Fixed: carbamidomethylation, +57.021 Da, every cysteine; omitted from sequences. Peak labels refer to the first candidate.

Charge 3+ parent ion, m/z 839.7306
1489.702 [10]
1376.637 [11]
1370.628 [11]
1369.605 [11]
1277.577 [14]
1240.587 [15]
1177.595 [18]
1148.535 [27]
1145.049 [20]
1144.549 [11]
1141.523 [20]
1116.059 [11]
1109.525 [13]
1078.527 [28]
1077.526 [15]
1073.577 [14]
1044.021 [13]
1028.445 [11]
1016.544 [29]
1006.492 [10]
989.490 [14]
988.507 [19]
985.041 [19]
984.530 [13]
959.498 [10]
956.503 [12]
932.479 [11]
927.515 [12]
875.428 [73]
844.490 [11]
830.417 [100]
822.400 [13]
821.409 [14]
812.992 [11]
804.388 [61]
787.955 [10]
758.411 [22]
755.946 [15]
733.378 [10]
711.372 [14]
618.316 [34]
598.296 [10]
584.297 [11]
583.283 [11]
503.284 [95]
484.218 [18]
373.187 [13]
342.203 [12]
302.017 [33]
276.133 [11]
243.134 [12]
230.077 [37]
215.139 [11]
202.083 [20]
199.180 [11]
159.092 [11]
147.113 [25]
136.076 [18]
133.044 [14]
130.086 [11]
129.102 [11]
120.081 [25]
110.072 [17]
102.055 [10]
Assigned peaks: 147.11 [y1 +K], 503.28 [y5], 618.32 [y6 +D], 804.39 [y7 +W], 875.43 [y8 +A], 988.51 [y9 +L], 1148.54 [y10 +C], 1277.58 [y11 +E], 1376.64 [y12 +V], 1044.02 [y18^2], 1116.06 [y20^2 +GS], 1144.55 [y21^2 +G], 230.08 [b2 +ND], 1028.45 [b10], 1141.52 [b11 +I], 1240.59 [b12 +V], 129.10 [y1-H2O], 130.09 [y1-NH3], 1078.53 [y19-H2O^2], 202.08 [a2], 342.20 [IVE internal], 598.30 [PVTHY internal], 102.06 [immonium E], 110.07 [immonium H], 133.04 [immonium C(cam)], 136.08 [immonium Y], 159.09 [immonium W], 1145.05 [y21^2 isotope]
Possible sequences:
1) NDGGSPVTHYIVECLAWDPTGTK - 99%
Modified residues: only the fixed ones; Molecular formula: C110H165N29O37S; Error: +2.3 ppm; Share of listed intensity explained: 52%; Backbone bonds with an ion: 13 of 22; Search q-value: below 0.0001; Source protein: Titin (TTN, Q8WZ42); Organism: Homo sapiens; Observed mass: 2516.170 Da

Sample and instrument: Material from Homo sapiens was analysed. Conditions of this sample: run type: pooled QC; method: Q Exactive HF-X, label-free data-dependent acquisition, unfractionated. Proteins were cut into peptides with trypsin. Fragmented using HCD.